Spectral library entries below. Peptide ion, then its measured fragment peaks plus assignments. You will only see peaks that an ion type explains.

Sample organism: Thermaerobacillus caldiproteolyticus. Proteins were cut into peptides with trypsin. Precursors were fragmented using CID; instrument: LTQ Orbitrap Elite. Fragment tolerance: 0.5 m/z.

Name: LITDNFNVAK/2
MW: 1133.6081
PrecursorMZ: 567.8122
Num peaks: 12
199.2 18 a2
227.1 15 b2
328.1 4 b3
431.3 4 y4
454.6 9 y8++
558.8 62 prec-H2O++
578.5 4 y5
692.4 5 y6
807.4 9 y7
908.4 100 y8
909.4 21 y8 isotope
917.5 4 b8
How sure: 0.99